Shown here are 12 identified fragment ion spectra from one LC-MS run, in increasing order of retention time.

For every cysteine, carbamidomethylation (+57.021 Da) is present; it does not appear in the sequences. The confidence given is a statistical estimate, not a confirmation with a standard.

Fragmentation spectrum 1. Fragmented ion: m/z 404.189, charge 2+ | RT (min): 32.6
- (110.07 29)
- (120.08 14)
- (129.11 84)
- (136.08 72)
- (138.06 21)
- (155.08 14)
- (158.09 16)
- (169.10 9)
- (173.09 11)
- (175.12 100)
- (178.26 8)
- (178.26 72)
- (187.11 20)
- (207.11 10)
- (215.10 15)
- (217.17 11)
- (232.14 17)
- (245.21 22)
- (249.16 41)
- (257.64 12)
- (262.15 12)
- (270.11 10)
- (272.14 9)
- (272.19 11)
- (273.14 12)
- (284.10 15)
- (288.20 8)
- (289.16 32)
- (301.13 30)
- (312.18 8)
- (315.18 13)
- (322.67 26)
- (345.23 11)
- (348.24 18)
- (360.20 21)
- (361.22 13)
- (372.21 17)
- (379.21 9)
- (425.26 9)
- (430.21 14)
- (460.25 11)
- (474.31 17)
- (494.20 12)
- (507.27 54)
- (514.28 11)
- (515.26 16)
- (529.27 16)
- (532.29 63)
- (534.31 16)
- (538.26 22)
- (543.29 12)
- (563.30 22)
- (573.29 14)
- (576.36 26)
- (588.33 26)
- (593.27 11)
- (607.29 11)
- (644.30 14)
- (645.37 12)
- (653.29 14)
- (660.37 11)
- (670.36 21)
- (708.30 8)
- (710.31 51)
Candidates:
1. AEM(+15.99)DAVR	good, 90%
Formula: C31H54N10O13S | Calculated monoisotopic mass: 806.3593 Da | Matched intensity: 12% | Bond coverage: 4 of 6
Marked peaks: 158.09 y1-17, 173.09 a2, 175.12 y1, 345.23 y3, 460.25 y4, 543.29 y5-64, 607.29 y5

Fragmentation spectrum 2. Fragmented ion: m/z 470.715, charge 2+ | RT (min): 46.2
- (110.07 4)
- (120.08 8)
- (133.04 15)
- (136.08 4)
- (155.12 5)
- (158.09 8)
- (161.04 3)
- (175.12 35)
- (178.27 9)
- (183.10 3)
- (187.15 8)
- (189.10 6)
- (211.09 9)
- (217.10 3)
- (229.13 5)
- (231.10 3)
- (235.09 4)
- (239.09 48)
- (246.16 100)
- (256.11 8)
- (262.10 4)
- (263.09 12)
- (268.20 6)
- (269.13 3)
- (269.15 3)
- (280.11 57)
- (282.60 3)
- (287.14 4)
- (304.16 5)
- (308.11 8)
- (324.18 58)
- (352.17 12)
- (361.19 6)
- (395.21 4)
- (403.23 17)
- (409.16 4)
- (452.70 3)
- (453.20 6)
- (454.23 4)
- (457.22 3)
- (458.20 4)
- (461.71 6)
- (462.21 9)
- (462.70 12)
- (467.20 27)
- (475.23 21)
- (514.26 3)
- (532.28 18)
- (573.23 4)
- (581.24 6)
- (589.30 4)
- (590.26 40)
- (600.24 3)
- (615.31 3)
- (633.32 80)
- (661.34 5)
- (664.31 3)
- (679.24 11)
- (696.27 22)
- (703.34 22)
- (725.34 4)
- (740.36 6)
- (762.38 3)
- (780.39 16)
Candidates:
1. CFTEVER	firm, 99%
Formula: C39H61N11O14S | Calculated monoisotopic mass: 939.4120 Da | Matched intensity: 36% | Bond coverage: 6 of 6
Marked peaks: 120.08 immonium F, 133.04 a1, 158.09 y1-17, 175.12 y1, 280.11 a2, 287.14 y2-17, 304.16 y2, 308.11 b2, 403.23 y3, 409.16 b3, 461.71 p-18(2+), 462.21 p-17(2+), 514.26 y4-18, 532.28 y4, 615.31 y5-18, 633.32 y5, 762.38 y6-18, 780.39 y6

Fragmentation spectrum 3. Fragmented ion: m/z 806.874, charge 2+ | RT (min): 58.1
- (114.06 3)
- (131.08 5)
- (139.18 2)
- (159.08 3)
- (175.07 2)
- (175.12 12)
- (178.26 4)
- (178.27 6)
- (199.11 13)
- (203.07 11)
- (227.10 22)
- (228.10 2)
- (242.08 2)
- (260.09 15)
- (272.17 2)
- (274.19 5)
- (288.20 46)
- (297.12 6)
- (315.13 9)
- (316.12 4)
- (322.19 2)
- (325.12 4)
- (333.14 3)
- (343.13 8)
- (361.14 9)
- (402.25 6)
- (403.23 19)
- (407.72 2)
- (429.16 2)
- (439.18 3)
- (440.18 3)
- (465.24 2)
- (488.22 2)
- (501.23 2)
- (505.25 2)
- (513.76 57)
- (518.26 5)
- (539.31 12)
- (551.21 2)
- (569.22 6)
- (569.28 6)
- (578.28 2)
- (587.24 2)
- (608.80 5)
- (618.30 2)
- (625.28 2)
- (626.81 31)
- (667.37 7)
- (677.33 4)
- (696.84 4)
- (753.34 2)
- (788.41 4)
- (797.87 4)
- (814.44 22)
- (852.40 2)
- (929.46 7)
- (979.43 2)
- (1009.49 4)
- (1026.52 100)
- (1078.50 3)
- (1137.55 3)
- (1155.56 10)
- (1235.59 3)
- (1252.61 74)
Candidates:
1. SDGTPEPDFQHQVR	firm, 99%
Formula: C68H101N21O25 | Calculated monoisotopic mass: 1611.7277 Da | Matched intensity: 78% | Bond coverage: 12 of 13
Marked peaks: 131.08 int GT-28, 159.08 int GT, 175.07 a2, 175.12 y1, 199.11 int TP, 203.07 b2, 227.10 int PE, 242.08 b3-18, 260.09 b3, 274.19 y2, 333.14 a4, 343.13 b4-18, 361.14 b4, 402.25 y3, 439.18 int PEPD, 440.18 b5-18, 465.24 y7(2+), 488.22 int PDFQ, 505.25 y8-17(2+), 513.76 y8(2+), 539.31 y4, 569.22 b6-18, 569.28 y9-18(2+), 578.28 y9(2+), 587.24 b6, 618.30 y10-17(2+), 625.28 int PDFQH, 626.81 y10(2+), 667.37 y5, 677.33 y11(2+), 696.84 y12-18(2+), 753.34 int PDFQHQ, 797.87 p-18(2+), 814.44 y6, 929.46 y7, 1009.49 y8-17, 1026.52 y8, 1137.55 y9-18, 1155.56 y9, 1235.59 y10-17, 1252.61 y10

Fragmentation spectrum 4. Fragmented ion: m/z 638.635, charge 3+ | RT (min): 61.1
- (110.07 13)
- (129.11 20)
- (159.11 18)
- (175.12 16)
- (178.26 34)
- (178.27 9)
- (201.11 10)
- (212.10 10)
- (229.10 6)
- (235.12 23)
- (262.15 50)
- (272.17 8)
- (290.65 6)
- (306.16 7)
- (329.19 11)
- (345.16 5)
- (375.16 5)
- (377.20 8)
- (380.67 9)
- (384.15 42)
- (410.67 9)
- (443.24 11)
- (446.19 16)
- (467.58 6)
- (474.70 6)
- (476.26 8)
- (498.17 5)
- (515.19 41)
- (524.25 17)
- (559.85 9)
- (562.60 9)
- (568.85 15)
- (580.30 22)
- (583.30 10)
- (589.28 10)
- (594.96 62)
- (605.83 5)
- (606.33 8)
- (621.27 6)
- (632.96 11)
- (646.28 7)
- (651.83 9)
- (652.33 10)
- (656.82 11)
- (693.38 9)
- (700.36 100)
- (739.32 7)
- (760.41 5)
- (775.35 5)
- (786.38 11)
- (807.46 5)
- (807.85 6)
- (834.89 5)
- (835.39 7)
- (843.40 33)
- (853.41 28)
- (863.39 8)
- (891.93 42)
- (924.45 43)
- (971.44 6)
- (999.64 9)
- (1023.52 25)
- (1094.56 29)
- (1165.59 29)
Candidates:
1. MPNGDPHAAVACLHNGPR	firm, 99%
Formula: C79H124N28O24S2 | Calculated monoisotopic mass: 1912.8785 Da | Matched intensity: 72% | Bond coverage: 16 of 17
Marked peaks: 110.07 immonium H, 175.12 y1, 201.11 a2, 212.10 int PN, 229.10 b2, 235.12 int PH, 272.17 y2, 290.65 y5(2+), 306.16 int PHA, 329.19 y3, 375.16 b7(2+), 377.20 int PHAA, 384.15 int PNGD, 410.67 b8(2+), 443.24 y4, 446.19 b9(2+), 476.26 int PHAAV, 498.17 b5-17, 515.19 b5, 562.60 y16(3+), 580.30 y5, 583.30 y11(2+), 594.96 y17(3+), 632.96 p-17(3+), 651.83 y12(2+), 652.33 y12(2+) iso1, 693.38 y6, 700.36 y13(2+), 786.38 y15(2+), 834.89 y16-17(2+), 835.39 y16-17(2+) iso1, 843.40 y16(2+), 853.41 y7, 891.93 y17(2+), 924.45 y8, 1023.52 y9, 1094.56 y10, 1165.59 y11

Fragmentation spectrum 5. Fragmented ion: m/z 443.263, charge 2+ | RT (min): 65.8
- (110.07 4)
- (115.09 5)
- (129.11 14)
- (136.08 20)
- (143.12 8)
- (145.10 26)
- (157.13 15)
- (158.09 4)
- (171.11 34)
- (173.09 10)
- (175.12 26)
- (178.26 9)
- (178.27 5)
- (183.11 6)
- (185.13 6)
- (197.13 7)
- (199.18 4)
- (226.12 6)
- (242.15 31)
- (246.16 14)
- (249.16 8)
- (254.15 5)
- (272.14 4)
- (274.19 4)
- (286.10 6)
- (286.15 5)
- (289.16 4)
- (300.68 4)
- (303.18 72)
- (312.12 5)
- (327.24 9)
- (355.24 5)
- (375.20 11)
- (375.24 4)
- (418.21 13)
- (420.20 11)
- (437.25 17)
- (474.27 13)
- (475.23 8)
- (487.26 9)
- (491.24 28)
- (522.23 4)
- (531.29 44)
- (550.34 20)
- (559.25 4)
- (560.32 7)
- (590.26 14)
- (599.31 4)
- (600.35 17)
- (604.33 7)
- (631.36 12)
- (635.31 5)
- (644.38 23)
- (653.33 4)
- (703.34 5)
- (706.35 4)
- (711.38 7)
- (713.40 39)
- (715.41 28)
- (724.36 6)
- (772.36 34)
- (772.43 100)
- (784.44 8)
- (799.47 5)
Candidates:
1. IGAILDQR	firm, 99%
Formula: C38H68N12O12 | Calculated monoisotopic mass: 884.5080 Da | Matched intensity: 47% | Bond coverage: 7 of 7
Marked peaks: 143.12 a2, 157.13 int AI-28, 158.09 y1-17, 171.11 b2, 175.12 y1, 185.13 int AI, 242.15 b3, 286.15 y2-17, 303.18 y2, 327.24 a4, 355.24 b4, 418.21 y3, 531.29 y4, 644.38 y5, 715.41 y6, 772.43 y7

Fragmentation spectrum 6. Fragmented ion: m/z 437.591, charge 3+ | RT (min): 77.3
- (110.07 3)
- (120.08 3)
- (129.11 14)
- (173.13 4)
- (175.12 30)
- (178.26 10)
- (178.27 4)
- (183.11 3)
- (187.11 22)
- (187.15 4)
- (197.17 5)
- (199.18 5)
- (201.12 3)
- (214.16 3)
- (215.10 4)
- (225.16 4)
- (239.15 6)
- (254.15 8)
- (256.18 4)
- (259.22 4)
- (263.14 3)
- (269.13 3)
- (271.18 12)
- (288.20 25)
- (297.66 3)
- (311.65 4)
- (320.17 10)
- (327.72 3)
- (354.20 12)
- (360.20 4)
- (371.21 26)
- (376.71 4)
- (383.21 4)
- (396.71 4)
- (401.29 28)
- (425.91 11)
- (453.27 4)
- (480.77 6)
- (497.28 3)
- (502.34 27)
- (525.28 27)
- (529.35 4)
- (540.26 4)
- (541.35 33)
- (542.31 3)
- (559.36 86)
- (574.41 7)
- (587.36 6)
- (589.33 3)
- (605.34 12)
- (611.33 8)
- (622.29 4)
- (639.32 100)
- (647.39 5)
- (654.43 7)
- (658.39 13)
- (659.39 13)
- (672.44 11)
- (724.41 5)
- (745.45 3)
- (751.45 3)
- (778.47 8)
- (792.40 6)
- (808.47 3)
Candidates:
1. VRDPGNLGTIIR	firm, 99%
Formula: C56H99N19O17 | Calculated monoisotopic mass: 1309.7466 Da | Matched intensity: 67% | Bond coverage: 9 of 11
Marked peaks: 175.12 y1, 239.15 b2-17, 256.18 b2, 263.14 b5(2+), 269.13 int PGN, 271.18 y2-17, 288.20 y2, 311.65 b6-17(2+), 320.17 b6(2+), 327.72 y6-18(2+), 371.21 b3, 376.71 b7(2+), 396.71 b8-17(2+), 401.29 y3, 497.28 a5, 502.34 y4, 525.28 b5, 541.35 y5-18, 559.36 y5, 611.33 a6, 622.29 b6-17, 639.32 b6, 654.43 y6-18, 672.44 y6, 792.40 b8-17

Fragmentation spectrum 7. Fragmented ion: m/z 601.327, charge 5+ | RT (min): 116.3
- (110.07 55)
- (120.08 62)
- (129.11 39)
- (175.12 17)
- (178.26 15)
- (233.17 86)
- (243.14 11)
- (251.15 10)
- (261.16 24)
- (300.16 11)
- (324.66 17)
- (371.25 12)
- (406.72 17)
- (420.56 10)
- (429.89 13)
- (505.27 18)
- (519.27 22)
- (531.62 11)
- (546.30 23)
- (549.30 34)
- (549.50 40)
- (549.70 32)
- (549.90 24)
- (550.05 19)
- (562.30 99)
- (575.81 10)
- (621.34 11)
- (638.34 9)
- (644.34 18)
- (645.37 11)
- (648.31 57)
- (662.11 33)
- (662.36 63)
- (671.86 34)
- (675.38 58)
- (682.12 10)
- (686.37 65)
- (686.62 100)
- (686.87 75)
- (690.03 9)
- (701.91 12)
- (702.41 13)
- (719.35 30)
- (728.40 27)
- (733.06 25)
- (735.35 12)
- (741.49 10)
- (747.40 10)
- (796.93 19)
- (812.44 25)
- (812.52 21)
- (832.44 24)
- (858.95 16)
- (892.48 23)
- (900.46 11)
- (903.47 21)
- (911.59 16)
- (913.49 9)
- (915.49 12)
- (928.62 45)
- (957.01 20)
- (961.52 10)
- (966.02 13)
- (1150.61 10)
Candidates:
1. FLPPITHPDAAHLHLTGTGLTHLGSAATR	good, 90%
Formula: C135H212N40O38 | Calculated monoisotopic mass: 3001.5886 Da | Matched intensity: 47% | Bond coverage: 13 of 28
Marked peaks: 110.07 immonium H, 120.08 immonium F, 175.12 y1, 233.17 a2, 261.16 b2, 406.72 y8(2+), 505.27 y5, 531.62 y16(3+), 546.30 int PPITH, 549.30 y27(5+), 549.50 y27(5+) iso1, 549.70 y27(5+) iso2, 549.90 y27(5+) iso3, 562.30 y6, 621.34 y13(2+), 662.36 y20(3+), 671.86 y14(2+), 675.38 y7, 728.40 y15(2+), 733.06 y22(3+), 796.93 y16(2+), 812.44 y8, 913.49 y9

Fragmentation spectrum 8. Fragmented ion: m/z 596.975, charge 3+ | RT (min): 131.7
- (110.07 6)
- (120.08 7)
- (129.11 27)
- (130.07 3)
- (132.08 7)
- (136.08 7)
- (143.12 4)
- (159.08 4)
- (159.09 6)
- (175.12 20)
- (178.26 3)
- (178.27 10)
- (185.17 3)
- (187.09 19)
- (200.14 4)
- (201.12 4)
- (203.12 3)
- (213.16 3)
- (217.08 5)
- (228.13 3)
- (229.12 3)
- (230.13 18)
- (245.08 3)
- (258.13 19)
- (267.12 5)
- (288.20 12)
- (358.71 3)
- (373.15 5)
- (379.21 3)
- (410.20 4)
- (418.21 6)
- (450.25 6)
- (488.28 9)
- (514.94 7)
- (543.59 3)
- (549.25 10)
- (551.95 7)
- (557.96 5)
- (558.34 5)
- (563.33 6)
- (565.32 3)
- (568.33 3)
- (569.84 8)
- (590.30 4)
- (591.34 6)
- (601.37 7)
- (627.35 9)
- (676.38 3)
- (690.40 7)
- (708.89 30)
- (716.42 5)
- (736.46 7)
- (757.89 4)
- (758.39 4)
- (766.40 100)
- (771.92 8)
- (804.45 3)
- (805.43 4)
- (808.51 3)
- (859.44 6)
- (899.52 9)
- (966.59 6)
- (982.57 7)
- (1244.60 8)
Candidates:
1. AWDYDRPGNIIAEIR	firm, 99%
Formula: C80H121N23O24 | Calculated monoisotopic mass: 1787.8955 Da | Matched intensity: 51% | Bond coverage: 10 of 14
Marked peaks: 136.08 immonium Y, 159.09 immonium W, 175.12 y1, 200.14 int NI-28, 228.13 int NI, 230.13 a2, 258.13 b2, 288.20 y2, 373.15 b3, 488.28 y4, 569.84 y10(2+), 601.37 y5, 627.35 y11(2+), 708.89 y12(2+), 757.89 y13-17(2+), 758.39 y13-17(2+) iso1, 766.40 y13(2+), 859.44 y14(2+), 982.57 y9

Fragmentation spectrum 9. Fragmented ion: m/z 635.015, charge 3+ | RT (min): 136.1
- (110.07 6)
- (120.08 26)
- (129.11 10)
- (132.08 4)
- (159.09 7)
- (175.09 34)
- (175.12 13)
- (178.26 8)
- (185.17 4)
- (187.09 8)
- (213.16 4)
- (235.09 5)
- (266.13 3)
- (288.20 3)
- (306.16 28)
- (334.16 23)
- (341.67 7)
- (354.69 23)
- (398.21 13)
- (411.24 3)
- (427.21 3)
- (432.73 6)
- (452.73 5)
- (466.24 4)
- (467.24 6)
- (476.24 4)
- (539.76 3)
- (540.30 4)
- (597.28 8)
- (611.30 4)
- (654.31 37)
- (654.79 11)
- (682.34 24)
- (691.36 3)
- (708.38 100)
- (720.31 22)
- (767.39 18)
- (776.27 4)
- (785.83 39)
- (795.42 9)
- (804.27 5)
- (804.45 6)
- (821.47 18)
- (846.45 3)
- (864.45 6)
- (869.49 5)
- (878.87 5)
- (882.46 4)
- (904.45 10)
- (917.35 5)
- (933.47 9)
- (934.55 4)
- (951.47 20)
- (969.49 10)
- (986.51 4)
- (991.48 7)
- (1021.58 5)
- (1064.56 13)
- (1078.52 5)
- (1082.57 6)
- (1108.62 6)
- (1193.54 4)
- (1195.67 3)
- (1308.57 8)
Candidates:
1. HQTIMALSSIIPALHDR	firm, 99%
Formula: C83H139N25O24S | Calculated monoisotopic mass: 1902.0146 Da | Matched intensity: 49% | Bond coverage: 11 of 16
Marked peaks: 110.07 immonium H, 175.09 b3-18(2+), 175.12 y1, 266.13 b2, 341.67 b6(2+), 354.69 y6(2+), 398.21 b7(2+), 411.24 y7(2+), 427.21 y3, 432.73 b8-18(2+), 476.24 b9-18(2+), 540.30 y4, 611.30 b5, 682.34 b6, 691.36 y6-17, 708.38 y6, 795.42 b7, 821.47 y7, 864.45 b8-18, 882.46 b8, 934.55 y8, 951.47 b9-18, 969.49 b9, 1021.58 y9, 1064.56 b10-18, 1082.57 b10, 1108.62 y10
Likely co-fragmented peptide: FWMMDDSSHIGMQYR, charge 3, m/z 635.27; its peaks: 334.16 b2, 466.24 y3, 654.31 y5, 767.39 y6, 904.45 y7, 991.48 y8, 1078.52 y9, 1193.54 y10, 1308.57 y11

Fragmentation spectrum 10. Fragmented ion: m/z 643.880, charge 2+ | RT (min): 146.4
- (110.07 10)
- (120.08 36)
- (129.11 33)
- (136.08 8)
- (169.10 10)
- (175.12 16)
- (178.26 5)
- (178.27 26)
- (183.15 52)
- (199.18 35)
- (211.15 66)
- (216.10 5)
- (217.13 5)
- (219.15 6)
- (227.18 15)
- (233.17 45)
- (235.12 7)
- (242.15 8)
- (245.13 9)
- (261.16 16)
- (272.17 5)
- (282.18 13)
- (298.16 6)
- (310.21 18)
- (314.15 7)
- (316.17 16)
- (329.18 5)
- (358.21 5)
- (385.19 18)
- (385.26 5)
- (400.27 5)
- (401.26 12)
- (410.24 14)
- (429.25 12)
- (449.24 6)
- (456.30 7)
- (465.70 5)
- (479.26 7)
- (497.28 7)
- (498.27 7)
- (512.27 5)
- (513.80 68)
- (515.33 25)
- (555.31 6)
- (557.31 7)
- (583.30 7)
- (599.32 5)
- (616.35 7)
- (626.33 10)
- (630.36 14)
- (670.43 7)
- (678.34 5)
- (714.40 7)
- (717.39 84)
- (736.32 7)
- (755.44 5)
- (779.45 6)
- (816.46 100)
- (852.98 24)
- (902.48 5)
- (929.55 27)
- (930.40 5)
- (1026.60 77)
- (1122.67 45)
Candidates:
1. FLPLVSDGALVR	firm, 99%
Formula: C60H99N15O16 | Calculated monoisotopic mass: 1285.7394 Da | Matched intensity: 58% | Bond coverage: 7 of 11
Marked peaks: 120.08 immonium F, 175.12 y1, 183.15 int LP-28, 211.15 int LP, 233.17 a2, 242.15 int GAL, 261.16 b2, 310.21 int PLV, 358.21 b3, 512.27 int PLVSD, 513.80 y10(2+), 515.33 y5, 630.36 y6, 717.39 y7, 816.46 y8, 929.55 y9, 1026.60 y10

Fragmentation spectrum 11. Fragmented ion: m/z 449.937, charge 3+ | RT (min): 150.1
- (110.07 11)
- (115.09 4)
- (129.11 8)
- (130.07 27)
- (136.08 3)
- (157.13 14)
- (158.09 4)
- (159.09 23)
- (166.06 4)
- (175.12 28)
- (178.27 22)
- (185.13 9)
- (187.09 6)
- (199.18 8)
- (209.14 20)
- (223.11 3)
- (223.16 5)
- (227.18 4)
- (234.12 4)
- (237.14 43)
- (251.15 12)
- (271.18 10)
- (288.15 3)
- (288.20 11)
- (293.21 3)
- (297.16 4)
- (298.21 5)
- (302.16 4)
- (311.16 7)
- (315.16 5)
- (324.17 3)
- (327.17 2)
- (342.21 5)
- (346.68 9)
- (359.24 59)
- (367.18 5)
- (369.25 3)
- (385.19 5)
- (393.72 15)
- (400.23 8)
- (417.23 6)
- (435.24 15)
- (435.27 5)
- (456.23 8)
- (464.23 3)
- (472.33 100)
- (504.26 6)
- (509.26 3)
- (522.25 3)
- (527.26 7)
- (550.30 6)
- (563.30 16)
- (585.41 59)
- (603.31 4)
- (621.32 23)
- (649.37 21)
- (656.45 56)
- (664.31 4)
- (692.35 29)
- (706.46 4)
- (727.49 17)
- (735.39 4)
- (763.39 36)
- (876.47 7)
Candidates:
1. HVPTWAALLALR	firm, 99%
Formula: C64H102N18O14 | Calculated monoisotopic mass: 1346.7823 Da | Matched intensity: 76% | Bond coverage: 9 of 11
Marked peaks: 110.07 immonium H, 157.13 int AL-28, 158.09 y1-17, 159.09 immonium W, 175.12 y1, 185.13 int AL, 199.18 int LL-28, 209.14 a2, 227.18 int LL, 237.14 b2, 271.18 y2-17, 288.20 y2, 293.21 y5(2+), 298.21 int ALL, 302.16 b5-18(2+), 311.16 b5(2+), 342.21 y3-17, 346.68 b6(2+), 359.24 y3, 367.18 int PTW-18, 369.25 int AALL, 385.19 int PTW, 417.23 b4-18, 435.24 b4, 456.23 int PTWA, 472.33 y4, 527.26 int PTWAA, 585.41 y5, 603.31 b5-18, 621.32 b5, 656.45 y6, 692.35 b6, 727.49 y7, 735.39 a7, 763.39 b7, 876.47 b8

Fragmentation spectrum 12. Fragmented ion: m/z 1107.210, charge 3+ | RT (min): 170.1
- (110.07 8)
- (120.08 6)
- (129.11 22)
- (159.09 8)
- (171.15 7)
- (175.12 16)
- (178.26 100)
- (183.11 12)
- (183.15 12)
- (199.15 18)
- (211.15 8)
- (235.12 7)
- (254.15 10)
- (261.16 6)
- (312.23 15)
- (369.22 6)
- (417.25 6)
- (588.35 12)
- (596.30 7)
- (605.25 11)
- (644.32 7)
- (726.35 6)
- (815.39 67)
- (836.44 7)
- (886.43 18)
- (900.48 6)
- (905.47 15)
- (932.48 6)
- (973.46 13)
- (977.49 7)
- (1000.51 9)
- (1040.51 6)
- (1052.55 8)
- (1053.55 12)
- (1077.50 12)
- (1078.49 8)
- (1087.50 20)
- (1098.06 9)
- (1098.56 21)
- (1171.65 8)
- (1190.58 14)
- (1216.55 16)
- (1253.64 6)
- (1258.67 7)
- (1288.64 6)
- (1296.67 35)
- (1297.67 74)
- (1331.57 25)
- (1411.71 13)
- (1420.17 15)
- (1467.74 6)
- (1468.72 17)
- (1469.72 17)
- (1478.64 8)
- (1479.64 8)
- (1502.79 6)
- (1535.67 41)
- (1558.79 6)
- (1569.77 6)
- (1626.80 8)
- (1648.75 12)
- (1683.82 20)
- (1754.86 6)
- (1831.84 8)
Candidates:
1. VTAPLPPHMVQSWNLLGFDENSAPIRDDEA	good, 90%
Formula: C147H223N39O47S | Calculated monoisotopic mass: 3318.5979 Da | Matched intensity: 35% | Bond coverage: 14 of 29
Marked peaks: 110.07 immonium H, 120.08 immonium F, 159.09 immonium W, 183.11 b2-18, 254.15 b3-18, 369.22 b4, 605.25 y5, 726.35 int PIRDDE, 815.39 y7, 836.44 b15(2+), 886.43 y8, 973.46 y9, 1040.51 y28(3+), 1052.55 b19(2+), 1087.50 y10, 1216.55 y11, 1258.67 b12, 1331.57 y12, 1478.64 y13, 1479.64 y13 iso1, 1535.67 y14, 1558.79 b14, 1648.75 y15

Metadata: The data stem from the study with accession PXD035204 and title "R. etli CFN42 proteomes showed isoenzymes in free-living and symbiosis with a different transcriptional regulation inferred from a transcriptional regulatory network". Organism(s): Rhizobium etli CFN 42. Sample conditions: strain: CFN42; material: bacteroids from root nodules; setting: symbiosis with Phaseolus vulgaris; time: 18 days post-inoculation. Peptides were generated by digestion with trypsin. Acquired on LTQ with HCD.